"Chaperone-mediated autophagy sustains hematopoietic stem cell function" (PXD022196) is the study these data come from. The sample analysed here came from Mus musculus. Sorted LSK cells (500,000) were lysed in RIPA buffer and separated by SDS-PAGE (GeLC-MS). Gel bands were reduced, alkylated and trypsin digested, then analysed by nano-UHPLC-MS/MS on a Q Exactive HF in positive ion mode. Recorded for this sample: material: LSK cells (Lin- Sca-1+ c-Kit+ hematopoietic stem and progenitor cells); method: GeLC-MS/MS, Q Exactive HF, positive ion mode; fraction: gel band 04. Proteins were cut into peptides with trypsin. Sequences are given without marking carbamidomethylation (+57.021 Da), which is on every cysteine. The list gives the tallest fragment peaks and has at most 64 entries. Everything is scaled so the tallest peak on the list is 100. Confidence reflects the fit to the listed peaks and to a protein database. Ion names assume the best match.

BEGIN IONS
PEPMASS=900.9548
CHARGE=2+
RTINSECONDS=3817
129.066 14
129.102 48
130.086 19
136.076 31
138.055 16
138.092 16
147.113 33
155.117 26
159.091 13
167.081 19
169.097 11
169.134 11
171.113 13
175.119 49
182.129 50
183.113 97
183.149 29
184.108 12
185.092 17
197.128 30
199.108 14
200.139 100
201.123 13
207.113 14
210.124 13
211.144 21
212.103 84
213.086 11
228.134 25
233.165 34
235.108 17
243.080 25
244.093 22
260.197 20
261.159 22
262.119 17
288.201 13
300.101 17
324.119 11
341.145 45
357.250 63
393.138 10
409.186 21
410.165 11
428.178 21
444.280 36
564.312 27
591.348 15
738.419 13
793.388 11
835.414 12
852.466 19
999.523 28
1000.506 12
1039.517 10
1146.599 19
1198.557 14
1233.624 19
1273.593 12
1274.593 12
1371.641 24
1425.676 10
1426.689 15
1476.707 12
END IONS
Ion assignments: 200.139 [a(2)], 357.250 [y(3)], 129.102 [y(1)-18], 341.145 [internal PNE], 444.280 [y(4)], 147.113 [y(1)], 999.523 [y(8)], 228.134 [b(2)], 428.178 [internal PNES], 409.186 [internal FFN], 260.197 [y(2)], 130.086 [y(1)-17], 1146.599 [y(9)], 852.466 [y(7)], 1233.624 [y(10)], 591.348 [y(5)], 738.419 [y(6)], 210.124 [b(2)-18], 1476.707 [y(12)]
Sequence: QVPNESFFNFFSPLK
Confidence in the match: high
Modifications: none
Molecular formula: C87H121N19O23
Calculated mass: 1799.8883 Da
Matched intensity: 37%
Cleavages seen: 12 of 14
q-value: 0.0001
Source protein: Nucleosome assembly protein 1-like 4 (Nap1l4, Q78ZA7)
Order not fixed by the main ion series: Q1-V2, N4-E5